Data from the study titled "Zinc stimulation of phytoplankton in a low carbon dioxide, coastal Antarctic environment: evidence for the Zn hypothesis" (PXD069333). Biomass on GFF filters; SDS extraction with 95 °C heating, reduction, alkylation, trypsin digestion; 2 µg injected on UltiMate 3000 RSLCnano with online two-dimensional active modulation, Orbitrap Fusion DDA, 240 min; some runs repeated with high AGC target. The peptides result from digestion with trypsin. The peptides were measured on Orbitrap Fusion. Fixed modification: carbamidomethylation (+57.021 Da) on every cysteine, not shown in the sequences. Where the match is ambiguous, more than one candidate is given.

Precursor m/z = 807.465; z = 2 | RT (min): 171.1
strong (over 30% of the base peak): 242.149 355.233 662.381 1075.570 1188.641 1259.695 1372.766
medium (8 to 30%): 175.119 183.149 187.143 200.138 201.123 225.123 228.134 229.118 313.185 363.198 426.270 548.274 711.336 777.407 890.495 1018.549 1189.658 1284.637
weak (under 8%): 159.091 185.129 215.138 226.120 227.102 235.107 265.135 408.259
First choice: LQLALGQLDSVISTR
ID confidence: 99%
Chemical formula: C70H124N20O23
Theoretical neutral mass: 1612.9148 Da
Explained intensity: 81%
Bonds covered: 10 of 14
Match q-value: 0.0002
Measured neutral mass: 1612.915 Da
Stretches of unproven order: L1-Q2, S10-I12, S13-T14
Peaks accounted for:
* 1075.570 = y10
* 242.149 = b2
* 1188.641 = y11
* 355.233 = b3
* 1259.695 = y12
* 1372.766 = y13
* 662.381 = y6
* 175.119 = y1
* 225.123 = b2-NH3
* 426.270 = b4
* 777.407 = y7
* 890.495 = y8
* 313.185 = internal QLA
* 363.198 = y3
* 1018.549 = y9
* 229.118 = internal LD
* 201.123 = internal IS
* 408.259 = b4-H2O
* 185.129 = internal LA